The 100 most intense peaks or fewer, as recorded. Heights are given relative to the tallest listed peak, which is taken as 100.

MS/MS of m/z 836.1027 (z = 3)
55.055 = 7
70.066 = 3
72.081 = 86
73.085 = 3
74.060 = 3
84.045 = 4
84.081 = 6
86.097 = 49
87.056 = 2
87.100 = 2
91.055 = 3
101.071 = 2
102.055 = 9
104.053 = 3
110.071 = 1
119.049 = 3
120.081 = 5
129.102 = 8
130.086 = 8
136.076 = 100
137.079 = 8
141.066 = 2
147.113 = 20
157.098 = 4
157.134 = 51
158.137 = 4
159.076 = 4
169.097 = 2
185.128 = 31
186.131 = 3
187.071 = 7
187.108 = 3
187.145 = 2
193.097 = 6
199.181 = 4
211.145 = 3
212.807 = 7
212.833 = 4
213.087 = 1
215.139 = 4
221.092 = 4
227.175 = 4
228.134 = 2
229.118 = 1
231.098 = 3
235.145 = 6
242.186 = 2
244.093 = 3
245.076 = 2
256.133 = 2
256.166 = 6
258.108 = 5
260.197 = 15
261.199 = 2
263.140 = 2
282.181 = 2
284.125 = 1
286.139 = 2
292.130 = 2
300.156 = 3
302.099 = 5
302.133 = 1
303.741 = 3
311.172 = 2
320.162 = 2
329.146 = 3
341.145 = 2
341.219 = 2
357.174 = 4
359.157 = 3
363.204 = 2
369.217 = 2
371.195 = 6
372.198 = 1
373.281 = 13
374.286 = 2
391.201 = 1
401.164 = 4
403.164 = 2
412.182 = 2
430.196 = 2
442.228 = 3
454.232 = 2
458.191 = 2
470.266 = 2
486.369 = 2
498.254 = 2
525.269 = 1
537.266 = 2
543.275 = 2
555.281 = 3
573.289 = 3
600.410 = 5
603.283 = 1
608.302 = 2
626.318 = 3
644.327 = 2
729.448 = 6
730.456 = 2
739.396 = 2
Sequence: AIADATTLTEAGYVGEDVENILLK
Conf.: 0.99
Lower-ranked matches: none
PTMs: none | Formula: C110H180N26O40 | Bond coverage: 12 of 23 | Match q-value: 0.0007 | Taxon: Fructobacillus tropaeoli | Observed mass: 2505.286 Da | Cleavage: one end was not made by the enzyme | Residues whose order the peaks leave open: A1-I2, L8-V18
Explained peaks: immonium V (72.081); immonium V M+1 (73.085); y_1 2+ (74.060); immonium E-H2O (84.045); immonium K-NH3 (84.081); immonium L/I (86.097); immonium N (87.056); immonium L/I M+1 (87.100); immonium E (102.055); y_1-H2O (129.102); y_1-NH3 (130.086); immonium Y (136.076); immonium Y M+1 (137.079); y_1 (147.113); internal VG (157.098); a_2 (157.134); a_2 M+1 (158.137); internal AD-CO (159.076); b_2 (185.128); b_2 M+1 (186.131); internal AD (187.071); y_3 2+ (187.145); internal GY-CO (193.097); internal IL-CO (199.181); internal TE-H2O (213.087); internal TL (215.139); internal GY (221.092); internal IL (227.175); internal NI (228.134); internal VE (229.118); internal TE (231.098); internal YV-CO (235.145); y_2-H2O (242.186); internal EN (244.093); internal ED (245.076); b_3 (256.166); internal ADA (258.108); y_2 (260.197); y_2 M+1 (261.199); internal YV (263.140); internal TEA-H2O (284.125); internal VGE (286.139); internal AGY (292.130); internal IAD (300.156); internal GED (302.099); internal TEA (302.133); internal GYV (320.162); internal NIL (341.219); internal ENI (357.174); internal ADAT (359.157); b_4 (371.195); b_4 M+1 (372.198); y_3 (373.281); y_3 M+1 (374.286); internal VGED (401.164); b_5 (442.228); internal DVEN (458.191); y_4 (486.369); b_6-H2O (525.269); b_6 (543.275); y_5 (600.410); b_7-H2O (626.318); b_7 (644.327); y_6 (729.448); y_6 M+1 (730.456); b_8-H2O (739.396)

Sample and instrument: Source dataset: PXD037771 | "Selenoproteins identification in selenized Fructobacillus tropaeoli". Source organism: Fructobacillus tropaeoli. The sample: strain: CRL 2034; material: cell-free extract; medium: MRSf; time: 24 h growth; extract: size-exclusion chromatography selenium peak fraction, trypsin digest. Digested with trypsin. Precursors were fragmented using HCD; instrument: Q Exactive HF.